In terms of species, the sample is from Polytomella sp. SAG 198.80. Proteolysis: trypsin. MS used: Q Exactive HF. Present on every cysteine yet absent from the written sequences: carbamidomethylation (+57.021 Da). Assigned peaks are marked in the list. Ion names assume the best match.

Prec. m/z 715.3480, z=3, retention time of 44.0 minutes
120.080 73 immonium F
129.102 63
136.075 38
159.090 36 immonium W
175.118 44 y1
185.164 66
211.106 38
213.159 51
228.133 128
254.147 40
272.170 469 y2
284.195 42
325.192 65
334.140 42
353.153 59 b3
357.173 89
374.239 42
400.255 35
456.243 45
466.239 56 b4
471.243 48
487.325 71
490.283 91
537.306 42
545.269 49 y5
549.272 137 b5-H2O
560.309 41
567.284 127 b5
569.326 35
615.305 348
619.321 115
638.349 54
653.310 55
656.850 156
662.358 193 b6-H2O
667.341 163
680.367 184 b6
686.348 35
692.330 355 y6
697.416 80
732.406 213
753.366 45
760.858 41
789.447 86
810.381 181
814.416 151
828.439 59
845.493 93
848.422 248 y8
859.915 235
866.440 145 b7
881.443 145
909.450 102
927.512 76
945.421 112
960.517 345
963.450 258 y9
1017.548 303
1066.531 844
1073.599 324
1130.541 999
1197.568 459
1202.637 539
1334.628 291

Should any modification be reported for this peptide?
No reportable modification.

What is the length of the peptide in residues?
Residues: 19.

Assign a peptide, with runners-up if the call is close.
SQHITIWTDVDGVFSADPR
Posterior probability: 99%
Another precursor seems to contribute: VAGPVVVADHMGGAAMYELVR (3+), giving 228.133 -> b3; 1066.531 -> y10; 1197.568 -> y11; 1334.628 -> y12